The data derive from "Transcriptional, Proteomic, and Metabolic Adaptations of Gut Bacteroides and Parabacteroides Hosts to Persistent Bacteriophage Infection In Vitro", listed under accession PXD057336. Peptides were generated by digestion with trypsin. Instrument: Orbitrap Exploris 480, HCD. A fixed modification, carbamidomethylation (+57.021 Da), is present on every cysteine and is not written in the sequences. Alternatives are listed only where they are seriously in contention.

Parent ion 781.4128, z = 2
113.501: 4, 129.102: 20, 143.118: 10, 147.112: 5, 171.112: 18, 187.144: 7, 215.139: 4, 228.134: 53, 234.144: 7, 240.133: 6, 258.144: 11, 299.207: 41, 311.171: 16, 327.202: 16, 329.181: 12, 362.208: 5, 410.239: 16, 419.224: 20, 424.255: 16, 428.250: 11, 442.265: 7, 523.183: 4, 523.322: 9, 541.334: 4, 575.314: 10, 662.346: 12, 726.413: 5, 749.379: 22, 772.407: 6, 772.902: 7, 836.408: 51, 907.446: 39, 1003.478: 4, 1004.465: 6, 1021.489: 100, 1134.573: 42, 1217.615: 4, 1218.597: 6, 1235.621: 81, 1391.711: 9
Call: VAGVTINASSSGVGGASK - confident, 99%
Modified residues: none
Mass error: +0.2 ppm
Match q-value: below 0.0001
Observed mass: 1560.811 Da
Residues the ladder does not order: V1-A2, G12-V13, G14-A16
Ions assigned:
129.10	y1-H2O
143.12	a2
147.11	y1
171.11	b2
187.14	internal TI-CO
215.14	internal TI
228.13	b3
234.14	y2
240.13	internal GVT-H2O
258.14	internal GVT
299.21	a4
311.17	internal TIN-H2O
327.20	b4
329.18	internal TIN
410.24	b5-H2O
419.22	y5
428.25	b5
523.32	b6-H2O
541.33	b6
575.31	y7
662.35	y8
726.41	b8
749.38	y9
772.41	p-H2O^2
772.90	p-NH3^2
836.41	y10
907.45	y11
1003.48	y12-H2O
1004.47	y12-NH3
1021.49	y12
1134.57	y13
1217.62	y14-H2O
1218.60	y14-NH3
1235.62	y14
1391.71	y16